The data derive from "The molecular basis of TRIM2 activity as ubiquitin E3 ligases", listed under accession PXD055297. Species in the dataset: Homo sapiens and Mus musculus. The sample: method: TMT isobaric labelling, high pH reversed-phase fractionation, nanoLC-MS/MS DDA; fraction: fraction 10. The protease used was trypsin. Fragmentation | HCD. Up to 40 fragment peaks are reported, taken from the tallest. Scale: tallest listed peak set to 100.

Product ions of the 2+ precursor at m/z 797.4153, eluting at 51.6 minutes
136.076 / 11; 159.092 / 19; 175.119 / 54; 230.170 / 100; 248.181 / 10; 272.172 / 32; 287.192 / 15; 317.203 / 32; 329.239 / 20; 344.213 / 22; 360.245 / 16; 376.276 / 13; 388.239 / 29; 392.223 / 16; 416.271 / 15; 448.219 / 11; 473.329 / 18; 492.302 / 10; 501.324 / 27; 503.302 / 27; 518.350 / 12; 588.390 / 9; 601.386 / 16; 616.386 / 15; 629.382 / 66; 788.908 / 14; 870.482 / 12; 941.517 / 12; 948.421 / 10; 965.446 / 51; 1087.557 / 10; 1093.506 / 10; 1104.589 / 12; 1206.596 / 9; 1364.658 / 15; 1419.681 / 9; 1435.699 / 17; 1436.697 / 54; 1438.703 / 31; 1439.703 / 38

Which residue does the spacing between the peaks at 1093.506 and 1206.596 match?
The match is leucine or isoleucine (L/I): gap 113.090, residue mass 113.084.

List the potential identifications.
[TMT6plex]-GTLQPGSAYWER
Reliability: secure, 99%

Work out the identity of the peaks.
175.119 → y1
965.446 → y8
1093.506 → y9
1206.596 → y10
287.192 → b1
388.239 → b2
501.324 → b3
629.382 → b4
870.482 → b7
941.517 → b8
1104.589 → b9
948.421 → y8-NH3
1087.557 → b9-NH3
360.245 → a2
473.329 → a3
601.386 → a4
788.908 → precursor-NH3++
136.076 → immonium Y
159.092 → immonium W
230.170 → cleaved tag

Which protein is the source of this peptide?
Immunoglobulin superfamily member 3 (Igsf3, Q6ZQA6, Mus musculus), residues 467 to 478.

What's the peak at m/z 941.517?
mz=941.517; ion=b8; description=the first 8 residues (GTLQPGSA), charge 1+